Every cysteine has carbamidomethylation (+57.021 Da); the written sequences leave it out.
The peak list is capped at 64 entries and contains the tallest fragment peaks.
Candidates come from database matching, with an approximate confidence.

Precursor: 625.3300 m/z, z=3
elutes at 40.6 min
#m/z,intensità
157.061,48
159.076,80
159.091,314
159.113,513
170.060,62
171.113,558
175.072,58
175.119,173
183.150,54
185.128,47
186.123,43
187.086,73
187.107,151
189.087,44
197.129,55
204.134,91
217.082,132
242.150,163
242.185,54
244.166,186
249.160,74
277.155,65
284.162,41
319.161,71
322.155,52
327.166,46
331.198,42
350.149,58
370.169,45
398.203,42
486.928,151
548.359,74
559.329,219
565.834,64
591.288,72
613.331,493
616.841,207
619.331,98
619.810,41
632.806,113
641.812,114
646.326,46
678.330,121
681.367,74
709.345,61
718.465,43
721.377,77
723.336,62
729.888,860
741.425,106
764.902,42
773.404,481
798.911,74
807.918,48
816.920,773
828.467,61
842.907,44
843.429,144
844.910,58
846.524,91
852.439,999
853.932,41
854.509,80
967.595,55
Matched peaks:
y1 +R 175.119
y4 +FLL 548.359
y6 +GL 718.465
y7 +Q 846.524
y9^2 +RD 559.329
y10^2 +D 616.841
y11^2 +E 681.367
y12^2 +P 729.888
y13^2 +S 773.404
y14^2 +S 816.920
y15^2 +A 852.439
b2 +GL 171.113
b3 +A 242.150
y12-17^2 721.377
y14-18^2 807.918
y15-18^2 843.429
b5-18 398.203
p-18^3 619.331
int. SS-18 157.061
int. AS 159.076
int. SS 175.072
int. LA 185.128
Interpretation: GLASSPEDRDQGLFLLR
Confidence in the match: 99%
Monoisotopic mass: 1872.9694 Da | Mass error: -0.6 ppm | Matched intensity: 56% | Bond coverage: 11 of 16 | Protein: Mitogen-activated protein kinase kinase kinase 15 (MAP3K15, Q6ZN16) | Protein positions: 990-1006 | Measured neutral mass: 1872.968 Da

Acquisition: Sampled organism(s): Homo sapiens. Recorded for this sample: method: parallel reaction monitoring; tag: FLAG. The enzyme used for digestion was trypsin. For these spectra the fragmentation method was HCD.